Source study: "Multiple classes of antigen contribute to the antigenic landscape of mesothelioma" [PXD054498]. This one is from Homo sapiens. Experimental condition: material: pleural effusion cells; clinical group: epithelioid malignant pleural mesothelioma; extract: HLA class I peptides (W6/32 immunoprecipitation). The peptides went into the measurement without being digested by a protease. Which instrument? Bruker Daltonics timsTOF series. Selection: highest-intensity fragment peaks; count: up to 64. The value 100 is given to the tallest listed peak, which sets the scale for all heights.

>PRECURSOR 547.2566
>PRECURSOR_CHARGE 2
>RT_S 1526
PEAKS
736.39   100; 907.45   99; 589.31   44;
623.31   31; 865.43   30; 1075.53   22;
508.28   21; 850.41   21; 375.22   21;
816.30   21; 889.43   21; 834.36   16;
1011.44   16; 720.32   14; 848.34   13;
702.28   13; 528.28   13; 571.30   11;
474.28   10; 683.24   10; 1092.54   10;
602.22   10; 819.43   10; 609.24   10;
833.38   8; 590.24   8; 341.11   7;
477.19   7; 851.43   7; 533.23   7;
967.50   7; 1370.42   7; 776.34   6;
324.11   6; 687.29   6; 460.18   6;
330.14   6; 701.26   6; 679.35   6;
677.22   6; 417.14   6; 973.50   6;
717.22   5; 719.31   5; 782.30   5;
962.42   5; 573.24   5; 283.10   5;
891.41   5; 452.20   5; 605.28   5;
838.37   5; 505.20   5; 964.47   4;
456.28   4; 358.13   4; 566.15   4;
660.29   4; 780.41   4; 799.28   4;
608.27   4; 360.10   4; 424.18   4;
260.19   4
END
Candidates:
1) GEGNFDVDKL (confidence 0.99)
Mods: none; Monoisotopic mass: 1092.5088 Da; Precursor error: -9.2 ppm; Intensity explained: 55%; Bonds covered: 8 of 9; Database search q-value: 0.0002; Source protein: Protocadherin Fat 1 (FAT1, Q14517); Order not fixed by the main ion series: G1-E2
Assignments: 260.19 = y2, 341.11 = b4-NH3, 358.13 = b4, 375.22 = y3, 456.28 = y4-H2O, 474.28 = y4, 505.20 = b5, 571.30 = y5-H2O, 589.31 = y5, 602.22 = b6-H2O, 701.26 = b7-H2O, 702.28 = b7-NH3, 719.31 = b7, 736.39 = y6, 816.30 = b8-H2O, 833.38 = y7-NH3, 834.36 = b8, 850.41 = y7, 851.43 = y7 iso1, 889.43 = y8-H2O, 907.45 = y8, 962.42 = b9